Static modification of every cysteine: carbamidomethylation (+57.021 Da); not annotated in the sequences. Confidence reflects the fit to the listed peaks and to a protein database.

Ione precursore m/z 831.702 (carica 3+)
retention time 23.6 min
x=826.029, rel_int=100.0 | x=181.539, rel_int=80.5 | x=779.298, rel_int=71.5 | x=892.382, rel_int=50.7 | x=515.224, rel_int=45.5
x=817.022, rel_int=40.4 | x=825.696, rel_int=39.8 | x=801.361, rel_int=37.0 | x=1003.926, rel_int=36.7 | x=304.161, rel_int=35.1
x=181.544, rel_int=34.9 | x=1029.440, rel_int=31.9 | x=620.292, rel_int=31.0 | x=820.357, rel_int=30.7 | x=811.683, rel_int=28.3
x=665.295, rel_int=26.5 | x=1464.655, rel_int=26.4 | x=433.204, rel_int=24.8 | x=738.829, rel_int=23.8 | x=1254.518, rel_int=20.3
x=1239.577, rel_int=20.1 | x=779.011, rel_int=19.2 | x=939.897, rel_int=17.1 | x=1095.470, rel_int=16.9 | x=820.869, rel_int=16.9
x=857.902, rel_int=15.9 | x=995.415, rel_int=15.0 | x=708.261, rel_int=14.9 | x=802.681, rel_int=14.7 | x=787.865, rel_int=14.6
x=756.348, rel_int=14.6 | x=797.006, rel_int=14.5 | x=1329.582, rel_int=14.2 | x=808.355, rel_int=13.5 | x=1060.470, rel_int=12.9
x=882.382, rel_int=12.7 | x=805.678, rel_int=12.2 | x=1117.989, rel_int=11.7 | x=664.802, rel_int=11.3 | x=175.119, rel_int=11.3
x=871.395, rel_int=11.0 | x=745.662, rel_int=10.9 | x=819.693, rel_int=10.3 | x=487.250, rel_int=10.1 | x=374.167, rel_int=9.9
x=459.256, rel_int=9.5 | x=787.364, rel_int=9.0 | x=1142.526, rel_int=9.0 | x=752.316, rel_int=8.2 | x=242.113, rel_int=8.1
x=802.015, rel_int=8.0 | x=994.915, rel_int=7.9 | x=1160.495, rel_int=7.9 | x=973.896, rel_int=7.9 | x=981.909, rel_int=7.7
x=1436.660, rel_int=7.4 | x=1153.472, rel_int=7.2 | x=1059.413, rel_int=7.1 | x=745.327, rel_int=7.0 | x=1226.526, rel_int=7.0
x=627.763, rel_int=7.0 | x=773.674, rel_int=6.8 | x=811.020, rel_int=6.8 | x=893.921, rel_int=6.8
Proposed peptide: ASTNIQDTEGNTPLHLACDEER with a sodium ion in place of a proton (+21.982 Da) (unlocalised) [0.90]
Source protein: 26S proteasome non-ATPase regulatory subunit 10 (PSMD10, O75832) | Position in protein: 163-184
Fragment matches:
826.029,precursor-NH3^3
779.298,y_6
892.382,y_7
515.224,y_8^2
825.696,precursor-H2O^3
801.361,b_15^2
1003.926,y_17^2
304.161,y_2
1029.440,y_8
620.292,y_10^2
1464.655,b_14
433.204,y_3
1254.518,b_12
1239.577,y_10
779.011,y_20^3
939.897,y_16^2
1095.470,b_20^2
820.869,y_14^2
857.902,b_16^2
995.415,y_17-NH3^2
708.261,y_5
756.348,y_13^2
1060.470,y_18^2
175.119,y_1
871.395,y_15^2
745.662,y_19^3 M+1
487.250,b_5
374.167,b_4
459.256,a_5
1142.526,y_9
752.316,b_7
242.113,b_3-H2O
994.915,y_17-H2O^2
1436.660,y_12-H2O
1153.472,b_11
745.327,y_19^3
1226.526,a_12

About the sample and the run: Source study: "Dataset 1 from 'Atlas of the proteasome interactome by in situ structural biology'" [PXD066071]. The biological source of the sample is Homo sapiens. In situ photo-crosslinking (SDA, UV) of HCT116 cells with a tagged proteasome subunit, followed by pull-down and crosslinking mass spectrometry to map proteasome interactions. These runs are size-exclusion fractions of enriched crosslinked peptides from the 26S proteasome, measured with a BoxCar method. Recorded for this sample: treatment: in situ SDA crosslinking with UV; fraction: SEC fraction 7. Proteins were digested with trypsin. The instrument was Orbitrap Eclipse.